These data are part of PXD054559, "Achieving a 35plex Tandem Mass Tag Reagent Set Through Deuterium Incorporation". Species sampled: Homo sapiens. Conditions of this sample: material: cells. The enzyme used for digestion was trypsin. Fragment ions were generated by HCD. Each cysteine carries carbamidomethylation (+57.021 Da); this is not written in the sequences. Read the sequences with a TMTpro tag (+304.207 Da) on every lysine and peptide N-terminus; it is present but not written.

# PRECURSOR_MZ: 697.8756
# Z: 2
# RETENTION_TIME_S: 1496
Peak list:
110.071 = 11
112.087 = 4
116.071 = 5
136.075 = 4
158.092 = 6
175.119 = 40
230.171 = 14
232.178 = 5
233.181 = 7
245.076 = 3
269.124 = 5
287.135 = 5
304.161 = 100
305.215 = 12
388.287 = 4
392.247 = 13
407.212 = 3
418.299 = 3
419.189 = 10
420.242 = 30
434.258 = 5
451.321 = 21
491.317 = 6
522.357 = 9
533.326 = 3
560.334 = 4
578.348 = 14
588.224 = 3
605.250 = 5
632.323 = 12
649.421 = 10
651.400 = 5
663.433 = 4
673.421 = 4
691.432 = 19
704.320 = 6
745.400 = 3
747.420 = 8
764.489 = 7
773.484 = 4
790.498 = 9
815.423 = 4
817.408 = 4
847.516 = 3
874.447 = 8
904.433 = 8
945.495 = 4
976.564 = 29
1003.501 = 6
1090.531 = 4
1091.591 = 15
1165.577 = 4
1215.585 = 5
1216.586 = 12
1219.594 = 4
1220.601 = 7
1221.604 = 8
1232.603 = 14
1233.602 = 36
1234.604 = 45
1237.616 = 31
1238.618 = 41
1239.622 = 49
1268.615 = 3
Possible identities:
1. SVSLVGEDER, confident, 99%
Calculated mass: 1393.7374 Da
Precursor mass error: -0.5 ppm
Explained intensity: 41%
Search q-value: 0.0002
Protein match: Probable ATP-dependent RNA helicase DDX27 (DDX27, Q96GQ7)
Location: 532-541
Organism: Homo sapiens
Residues the ladder does not order: none
Matched peaks:
m/z 175.119: y1
m/z 304.161: y2
m/z 419.189: y3
m/z 605.250: y5
m/z 704.320: y6
m/z 817.408: y7
m/z 904.433: y8
m/z 1003.501: y9
m/z 392.247: b1
m/z 491.317: b2
m/z 578.348: b3
m/z 691.432: b4
m/z 790.498: b5
m/z 847.516: b6
m/z 976.564: b7
m/z 1091.591: b8
m/z 158.092: y1-NH3
m/z 287.135: y2-NH3
m/z 588.224: y5-NH3
m/z 560.334: b3-H2O
m/z 673.421: b4-H2O
m/z 663.433: a4
m/z 112.087: imm R-NH3
m/z 305.215: tag ion